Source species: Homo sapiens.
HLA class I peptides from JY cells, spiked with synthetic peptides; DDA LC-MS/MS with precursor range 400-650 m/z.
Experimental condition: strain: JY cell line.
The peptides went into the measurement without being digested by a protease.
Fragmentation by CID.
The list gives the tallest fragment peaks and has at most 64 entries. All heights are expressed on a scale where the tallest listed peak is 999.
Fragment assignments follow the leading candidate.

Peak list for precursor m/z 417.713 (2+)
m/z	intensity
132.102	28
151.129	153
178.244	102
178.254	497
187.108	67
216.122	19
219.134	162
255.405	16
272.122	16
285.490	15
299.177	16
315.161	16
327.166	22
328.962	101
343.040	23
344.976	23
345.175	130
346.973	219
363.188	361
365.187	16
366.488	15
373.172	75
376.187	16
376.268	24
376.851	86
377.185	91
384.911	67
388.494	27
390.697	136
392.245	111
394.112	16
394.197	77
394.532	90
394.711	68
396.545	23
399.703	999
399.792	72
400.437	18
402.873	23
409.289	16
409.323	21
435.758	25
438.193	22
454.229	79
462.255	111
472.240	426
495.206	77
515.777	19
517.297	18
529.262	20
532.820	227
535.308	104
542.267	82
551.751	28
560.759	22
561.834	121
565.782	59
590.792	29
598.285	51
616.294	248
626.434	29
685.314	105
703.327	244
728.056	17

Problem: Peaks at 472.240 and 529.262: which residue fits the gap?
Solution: Here the gap is 57.022, a match for glycine (G) with its residue mass of 57.021.

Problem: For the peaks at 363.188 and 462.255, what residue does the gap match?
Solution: Gap 99.067: valine (V), residue mass 99.068.

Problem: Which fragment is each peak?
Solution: 132.102 (y1 +L), 219.134 (y2 +S), 363.188 (y4 +GS), 462.255 (y5 +V), 272.122 (b3 +SPS), 373.172 (b4 +T), 472.240 (b5 +V), 529.262 (b6 +G), 616.294 (b7 +S), 703.327 (b8 +S), 345.175 (y4-H2O), 454.229 (b5-H2O), 598.285 (b7-H2O), 685.314 (b8-H2O)

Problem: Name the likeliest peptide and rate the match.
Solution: SPSTVGSSL (confidence 99%)

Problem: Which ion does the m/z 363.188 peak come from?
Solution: m/z 363.188 is labelled y4, which refers to the last 4 residues (GSSL), charge 1+.

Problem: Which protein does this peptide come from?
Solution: BRCA2-interacting transcriptional repressor EMSY (EMSY, Q7Z589), residues 1213 to 1221.